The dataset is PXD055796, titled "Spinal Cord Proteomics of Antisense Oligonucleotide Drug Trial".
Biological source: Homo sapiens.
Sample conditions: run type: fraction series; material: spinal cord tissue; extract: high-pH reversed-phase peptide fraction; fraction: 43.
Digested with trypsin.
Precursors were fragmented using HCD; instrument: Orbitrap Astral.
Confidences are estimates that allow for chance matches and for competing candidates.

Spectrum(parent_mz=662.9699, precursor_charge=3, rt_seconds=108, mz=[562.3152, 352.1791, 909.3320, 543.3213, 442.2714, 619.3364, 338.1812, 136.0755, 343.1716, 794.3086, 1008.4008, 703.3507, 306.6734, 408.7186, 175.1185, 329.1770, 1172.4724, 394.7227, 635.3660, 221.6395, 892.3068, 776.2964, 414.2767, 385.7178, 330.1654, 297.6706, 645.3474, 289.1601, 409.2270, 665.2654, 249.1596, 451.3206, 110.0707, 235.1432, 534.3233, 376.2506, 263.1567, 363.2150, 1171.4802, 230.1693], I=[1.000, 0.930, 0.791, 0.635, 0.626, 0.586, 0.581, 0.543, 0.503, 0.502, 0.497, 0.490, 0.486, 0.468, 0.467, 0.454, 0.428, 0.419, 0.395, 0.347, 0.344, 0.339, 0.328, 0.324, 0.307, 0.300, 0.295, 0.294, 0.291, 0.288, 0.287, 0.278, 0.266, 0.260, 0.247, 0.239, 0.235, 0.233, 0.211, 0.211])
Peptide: [+304.2071]-HTC[+57.0215]IYVDEC[+57.0215]SENR, probability 0.99
Explained intensity: 53%
Bond coverage: 10 of 12
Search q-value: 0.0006
Taxon: Homo sapiens
Observed mass: 1985.888 Da
Peak identities: y1 (175.1185); y2 (289.1601); y5 (665.2654); y6 (794.3086); y7 (909.3320); y8 (1008.4008); b1 (442.2714); b1^2 (221.6395); b2 (543.3213); b3 (703.3507); b3^2 (352.1791); b4^2 (408.7186); y6-18 (776.2964); y7-17 (892.3068); b2-18^2 (263.1567); b3-18^2 (343.1716); a1 (414.2767); imm H (110.0707); imm Y (136.0755)